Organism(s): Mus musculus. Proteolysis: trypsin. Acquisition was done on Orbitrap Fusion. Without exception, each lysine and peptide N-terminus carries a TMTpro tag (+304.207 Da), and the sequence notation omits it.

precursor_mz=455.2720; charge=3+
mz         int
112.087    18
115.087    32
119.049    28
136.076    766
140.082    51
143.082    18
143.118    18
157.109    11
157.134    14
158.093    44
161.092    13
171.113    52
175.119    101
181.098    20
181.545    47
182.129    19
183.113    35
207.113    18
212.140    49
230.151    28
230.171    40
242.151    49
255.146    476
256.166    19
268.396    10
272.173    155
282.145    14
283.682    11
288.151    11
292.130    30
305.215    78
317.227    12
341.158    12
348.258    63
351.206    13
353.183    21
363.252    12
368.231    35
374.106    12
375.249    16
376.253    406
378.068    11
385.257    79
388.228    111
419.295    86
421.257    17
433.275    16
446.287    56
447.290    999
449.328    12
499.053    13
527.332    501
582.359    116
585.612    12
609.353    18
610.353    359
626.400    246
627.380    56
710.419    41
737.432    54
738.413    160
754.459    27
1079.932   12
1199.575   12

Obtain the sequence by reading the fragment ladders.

Precursor m/z 455.2720, charge 3+, neutral mass 1362.794 Da.

For the y series, read from the C-terminus and start from water plus a proton (19.018):
y1 175.119: +156.101 = R
y2 272.173: +97.054 = P
y3 385.257: +113.084 = L/I
y5 527.332: +142.075 = a mass that would fit A + A
y6 626.400: +99.068 = V
y7 754.459: +128.059 = Q
Whole peptide (MH+) minus the last y ion: 609.34 = a gap, not read here

b series, read from the N-terminus, beginning at a proton (1.007):
b1 376.253: +375.246 = A with the terminal +304.21
b2 447.290: +71.037 = A
b3 610.353: +163.063 = Y
b4 738.413: +128.060 = Q

These steps get as far as AAYQV[gap 142.075]LPR, leaving the gaps open. I and L are not distinguished.

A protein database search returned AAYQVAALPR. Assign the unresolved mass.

142.075 = AA (calculated 142.074)
Peptide mass: 1362.794 Da (calculated).

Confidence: very strong
Peak labels: y1 = 175.119 | y2 = 272.173 | y3 = 385.257 | y5 = 527.332 | y6 = 626.400 | y7 = 754.459 | b1 = 376.253 | b2 = 447.290 | b3 = 610.353 | b4 = 738.413 | y1-H2O = 157.109 | y1-NH3 = 158.093 | y2-NH3 = 255.146 | y3-NH3 = 368.231 | y7-NH3 = 737.432 | a1 = 348.258 | a2 = 419.295 | a3 = 582.359 | a4 = 710.419 | AA-CO internal = 115.087 | AA internal = 143.082 | VA-CO internal = 143.118 | VA internal = 171.113 | VAA internal = 242.151 | AAL internal = 256.166 | YQ internal = 292.130 | immonium R-NH3 = 112.087 | immonium Y = 136.076 | tag ion = 305.215